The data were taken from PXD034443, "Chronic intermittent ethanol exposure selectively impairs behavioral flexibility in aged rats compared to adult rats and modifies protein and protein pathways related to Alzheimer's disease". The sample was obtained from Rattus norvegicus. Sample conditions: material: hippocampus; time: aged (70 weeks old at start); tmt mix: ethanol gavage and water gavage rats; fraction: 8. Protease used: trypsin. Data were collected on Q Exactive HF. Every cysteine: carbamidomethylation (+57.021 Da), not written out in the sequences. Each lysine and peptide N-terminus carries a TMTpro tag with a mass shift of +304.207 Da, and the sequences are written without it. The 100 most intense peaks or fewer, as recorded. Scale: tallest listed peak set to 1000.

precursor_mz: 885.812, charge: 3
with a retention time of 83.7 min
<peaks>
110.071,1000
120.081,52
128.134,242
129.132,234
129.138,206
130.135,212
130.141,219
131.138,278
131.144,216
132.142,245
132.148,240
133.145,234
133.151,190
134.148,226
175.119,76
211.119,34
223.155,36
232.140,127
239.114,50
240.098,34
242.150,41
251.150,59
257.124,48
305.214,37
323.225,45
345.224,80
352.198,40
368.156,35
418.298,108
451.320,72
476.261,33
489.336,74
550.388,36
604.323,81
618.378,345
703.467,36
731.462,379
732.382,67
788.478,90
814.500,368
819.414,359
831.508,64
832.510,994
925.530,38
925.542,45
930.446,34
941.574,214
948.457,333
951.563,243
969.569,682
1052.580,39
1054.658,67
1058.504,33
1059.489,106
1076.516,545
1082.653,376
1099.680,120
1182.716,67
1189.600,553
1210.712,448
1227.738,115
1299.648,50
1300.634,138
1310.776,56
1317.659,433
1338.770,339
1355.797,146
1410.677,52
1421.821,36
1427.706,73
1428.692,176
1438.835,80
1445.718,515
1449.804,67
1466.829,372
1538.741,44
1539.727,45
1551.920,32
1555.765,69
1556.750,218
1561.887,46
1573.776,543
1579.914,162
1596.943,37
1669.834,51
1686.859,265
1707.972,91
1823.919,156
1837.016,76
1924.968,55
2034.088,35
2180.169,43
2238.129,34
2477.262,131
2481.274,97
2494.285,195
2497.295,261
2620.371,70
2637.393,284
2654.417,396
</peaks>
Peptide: IAEITHLQQQLQESQQMLGR [99%]
Calculated monoisotopic mass: 2654.4135 Da
Cleavages seen: 19 of 19
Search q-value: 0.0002
Precursor neutral mass: 2654.414 Da
Order not shown by the fragments: none
Annotation:
immonium H	110.071
reporter	128.134
reporter	129.132
reporter	129.138
reporter	130.135
reporter	130.141
reporter	131.138
reporter	131.144
reporter	132.142
reporter	132.148
reporter	133.145
reporter	133.151
reporter	134.148
y1	175.119
internal TH-28	211.119
internal HL-28	223.155
y2	232.140
internal TH	239.114
internal LQ	242.150
internal HL	251.150
internal QQ	257.124
cleaved tag	305.214
y3	345.224
internal ITH	352.198
b1	418.298
y4	476.261
b2	489.336
y5	604.323
b3	618.378
a4	703.467
b4	731.462
y6	732.382
b5-18	814.500
y7	819.414
b5	832.510
y8-18	930.446
a6	941.574
y8	948.457
b6-18	951.563
b6	969.569
a7	1054.658
y9-18	1058.504
y9-17	1059.489
y9	1076.516
b7	1082.653
a8	1182.716
y10	1189.600
b8	1210.712
y11-18	1299.648
y11-17	1300.634
a9	1310.776
y11	1317.659
b9	1338.770
y12-18	1427.706
y12-17	1428.692
a10	1438.835
y12	1445.718
b10-17	1449.804
b10	1466.829
a11	1551.920
y13-18	1555.765
y13-17	1556.750
y13	1573.776
b11	1579.914
y14-17	1669.834
y14	1686.859
b12	1707.972
y15	1823.919
b13	1837.016
y16	1924.968
b15-18	2034.088
b16	2180.169
y19	2238.129